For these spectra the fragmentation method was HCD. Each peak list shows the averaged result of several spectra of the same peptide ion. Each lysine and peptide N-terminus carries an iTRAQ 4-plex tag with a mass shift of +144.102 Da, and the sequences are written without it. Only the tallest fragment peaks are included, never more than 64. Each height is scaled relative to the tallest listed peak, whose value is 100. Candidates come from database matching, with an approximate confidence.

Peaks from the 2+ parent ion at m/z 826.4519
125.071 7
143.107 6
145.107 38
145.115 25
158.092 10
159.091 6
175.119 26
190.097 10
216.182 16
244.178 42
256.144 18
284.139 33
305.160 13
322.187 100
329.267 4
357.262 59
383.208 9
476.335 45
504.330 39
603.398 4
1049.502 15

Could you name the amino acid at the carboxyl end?
The residue is arginine (R).

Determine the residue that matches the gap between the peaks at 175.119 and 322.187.
That is a gap of 147.068, so it matches phenylalanine (F) (residue mass 147.068).

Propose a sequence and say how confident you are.
VLFVPWVETDFR (prob. 99%)

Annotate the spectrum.
tag ion: 145.11
y1-NH3: 158.09
W immonium: 159.09
y1: 175.12
a1: 216.18
b1: 244.18
PW-CO internal: 256.14
PW internal: 284.14
y2-NH3: 305.16
y2: 322.19
a2: 329.27
b2: 357.26
VPW internal: 383.21
a3: 476.34
b3: 504.33
b4: 603.40
y8: 1049.50

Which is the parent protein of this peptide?
Cytochrome b6-f complex iron-sulfur subunit, chloroplastic (petC, Q9ZR03), residues 210 to 221.

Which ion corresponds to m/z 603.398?
m/z 603.398 is b4: the first 4 residues (VLFV), charge 1+.